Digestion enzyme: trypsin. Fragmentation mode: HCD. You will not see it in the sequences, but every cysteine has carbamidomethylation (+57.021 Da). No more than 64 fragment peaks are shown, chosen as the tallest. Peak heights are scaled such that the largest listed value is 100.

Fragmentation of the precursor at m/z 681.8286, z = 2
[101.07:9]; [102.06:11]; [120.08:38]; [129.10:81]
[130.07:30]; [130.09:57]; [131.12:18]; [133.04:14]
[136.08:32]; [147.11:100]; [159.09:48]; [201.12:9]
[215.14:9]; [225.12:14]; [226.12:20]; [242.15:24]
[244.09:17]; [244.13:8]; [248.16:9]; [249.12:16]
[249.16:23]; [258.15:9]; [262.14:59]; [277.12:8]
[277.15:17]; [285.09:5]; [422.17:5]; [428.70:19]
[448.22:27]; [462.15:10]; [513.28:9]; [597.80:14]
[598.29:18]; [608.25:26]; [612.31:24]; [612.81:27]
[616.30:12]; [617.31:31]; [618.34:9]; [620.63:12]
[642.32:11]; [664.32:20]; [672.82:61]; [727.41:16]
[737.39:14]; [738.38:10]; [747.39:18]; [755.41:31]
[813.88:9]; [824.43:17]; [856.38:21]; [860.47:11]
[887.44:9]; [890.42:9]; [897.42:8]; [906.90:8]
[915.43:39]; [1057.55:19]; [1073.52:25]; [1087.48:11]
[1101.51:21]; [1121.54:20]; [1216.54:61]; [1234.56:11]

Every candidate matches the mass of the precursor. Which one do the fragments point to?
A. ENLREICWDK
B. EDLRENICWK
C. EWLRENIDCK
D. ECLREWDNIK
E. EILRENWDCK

Option: A; peptide: ENLREICWDK.

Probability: 0.99
Assigned peaks:
mz,ion
147.11,y1
129.10,y1-H2O
672.82,prec-H2O++
1216.54,b9
262.14,y2
130.09,y1-NH3
159.09,Imm-W
915.43,b7
617.31,y9++
755.41,b6
448.22,y3
608.25,y4
1073.52,a8
1101.51,b8
244.09,b2
727.41,a6
737.39,b6-H2O
133.04,Imm-C(cam)
642.32,b5
102.06,a1
738.38,b6-NH3
462.15,int(CWD)
887.44,a7
513.28,b4
244.13,y2-H2O
897.42,b7-H2O